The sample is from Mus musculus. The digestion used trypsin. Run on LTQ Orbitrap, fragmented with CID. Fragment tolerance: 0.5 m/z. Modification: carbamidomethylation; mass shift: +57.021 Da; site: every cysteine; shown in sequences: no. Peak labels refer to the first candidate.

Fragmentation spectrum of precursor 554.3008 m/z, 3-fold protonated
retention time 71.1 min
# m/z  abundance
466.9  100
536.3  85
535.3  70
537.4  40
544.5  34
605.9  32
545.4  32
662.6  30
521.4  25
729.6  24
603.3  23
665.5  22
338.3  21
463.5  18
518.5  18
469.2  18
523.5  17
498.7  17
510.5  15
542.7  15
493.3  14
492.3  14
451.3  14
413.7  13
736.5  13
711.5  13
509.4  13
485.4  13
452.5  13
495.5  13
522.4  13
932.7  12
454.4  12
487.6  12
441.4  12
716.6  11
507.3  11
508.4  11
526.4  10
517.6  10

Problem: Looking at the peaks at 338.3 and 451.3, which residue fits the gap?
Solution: Observed difference: 113.0. Matching residue: leucine or isoleucine (L/I). Residue mass: 113.1.

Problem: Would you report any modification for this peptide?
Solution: No modifications to list.

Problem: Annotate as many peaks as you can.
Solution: y8++ = 466.9, b12++ = 605.9, b13++ = 662.6, b7 = 729.6, y5 = 665.5, y2 = 338.3, b9++ = 463.5, y9++ = 523.5, y3 = 451.3, b8++ = 413.7, y6 = 736.5, y8 = 932.7, b4-H2O or b9-H2O++ = 454.4, y13++ = 716.6

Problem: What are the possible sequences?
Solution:
1) QTELGSLPVADVLYR (near certain)

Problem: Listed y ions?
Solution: y2, y3, y5, y6, y8, y9 and y13.

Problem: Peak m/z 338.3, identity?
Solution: m/z: 338.3 | Ion: y2 | Description: the last 2 residues (YR), charge 1+